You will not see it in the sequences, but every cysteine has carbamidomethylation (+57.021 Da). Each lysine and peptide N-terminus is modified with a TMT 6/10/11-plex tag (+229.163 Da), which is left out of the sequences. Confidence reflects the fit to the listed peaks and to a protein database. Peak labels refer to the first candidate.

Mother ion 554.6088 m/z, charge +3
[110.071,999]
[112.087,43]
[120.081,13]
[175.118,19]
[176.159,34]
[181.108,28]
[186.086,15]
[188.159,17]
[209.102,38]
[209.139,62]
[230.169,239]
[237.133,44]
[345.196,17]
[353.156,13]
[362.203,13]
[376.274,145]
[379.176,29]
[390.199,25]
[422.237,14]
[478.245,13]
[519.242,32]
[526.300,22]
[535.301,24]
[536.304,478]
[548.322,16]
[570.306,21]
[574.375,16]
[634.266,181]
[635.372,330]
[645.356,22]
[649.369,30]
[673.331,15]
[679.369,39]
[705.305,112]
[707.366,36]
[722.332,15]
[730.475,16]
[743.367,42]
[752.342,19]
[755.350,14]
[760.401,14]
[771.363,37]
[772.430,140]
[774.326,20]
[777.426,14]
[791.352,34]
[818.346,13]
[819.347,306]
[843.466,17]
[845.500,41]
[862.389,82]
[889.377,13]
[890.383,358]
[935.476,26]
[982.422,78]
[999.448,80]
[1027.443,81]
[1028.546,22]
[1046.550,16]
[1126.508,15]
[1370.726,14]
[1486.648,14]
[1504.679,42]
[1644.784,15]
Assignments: 376.27 y1 +K | 536.30 y2 +C | 635.37 y3 +V | 772.43 y4 +H | 843.47 y5 +A | 422.24 y5^2 | 1028.55 y7 +AN | 390.20 b1 +C | 519.24 b2 +E | 634.27 b3 +D | 705.31 b4 +A | 819.35 b5 +N | 890.38 b6 +A | 1027.44 b7 +H | 1126.51 b8 +V | 362.20 a1 | 791.35 a5 | 862.39 a6 | 999.45 a7 | 181.11 internal AH-CO | 186.09 internal AN | 209.10 internal AH | 209.14 internal HV-CO | 237.13 internal HV | 110.07 H immonium | 230.17 tag ion
Candidates, best first:
1. CEDANAHVCK [99%]
Mods: only the fixed ones
Elemental formula: C62[13C]8H114N18[15N]2O22S2
Calculated mass: 1660.8067 Da
Mass error: -1.3 ppm
Taxon: Nematostella vectensis

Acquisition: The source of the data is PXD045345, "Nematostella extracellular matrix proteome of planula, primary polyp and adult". The sample comes from Nematostella vectensis. Experimental condition: material: decellularized mesoglea (extracellular matrix). The digestion used trypsin. Source instrument: Q Exactive.